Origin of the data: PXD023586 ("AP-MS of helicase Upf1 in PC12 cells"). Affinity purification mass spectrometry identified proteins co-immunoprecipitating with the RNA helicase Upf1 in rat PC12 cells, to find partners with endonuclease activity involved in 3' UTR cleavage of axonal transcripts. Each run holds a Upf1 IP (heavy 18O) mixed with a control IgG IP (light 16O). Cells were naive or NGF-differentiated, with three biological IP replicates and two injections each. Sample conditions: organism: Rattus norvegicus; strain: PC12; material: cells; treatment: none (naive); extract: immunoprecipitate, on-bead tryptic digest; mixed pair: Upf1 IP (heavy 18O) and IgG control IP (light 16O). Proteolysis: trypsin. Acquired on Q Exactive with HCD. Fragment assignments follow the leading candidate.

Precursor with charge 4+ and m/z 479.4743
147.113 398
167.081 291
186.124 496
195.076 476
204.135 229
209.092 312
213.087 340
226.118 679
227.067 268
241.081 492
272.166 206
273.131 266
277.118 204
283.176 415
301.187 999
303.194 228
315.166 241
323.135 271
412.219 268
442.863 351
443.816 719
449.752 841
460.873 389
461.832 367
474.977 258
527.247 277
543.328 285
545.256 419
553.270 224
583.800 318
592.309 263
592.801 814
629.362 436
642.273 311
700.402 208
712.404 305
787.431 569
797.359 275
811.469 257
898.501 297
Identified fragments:
301.187 y3
592.801 y11^2+
186.124 y2-H2O
241.081 b2-H2O
283.176 y3-H2O
147.113 y1
583.800 y11-H2O^2+
642.273 int PGKEDN[Deamidated]
543.328 y5
527.247 int PGKED
412.219 int PGKE
474.977 p-H2O^4+
315.166 int GKE
204.135 y2
272.166 y5^2+
Peptide: EEDN[Deamidated]NKPGKEDN[Deamidated]NKPGK
Match probability: 0.25
Competing matches: EEDNN[Deamidated]KPGKEDN[Deamidated]NKPGK (prob. 0.25); EEDNNKPGKEDN[Deamidated]NKPGK as its M+1 isotope (prob. 0.10); EEDN[Deamidated]N[Deamidated]KPGKEDNNKPGK (prob. 0.10)
Precursor neutral mass: 1913.868 Da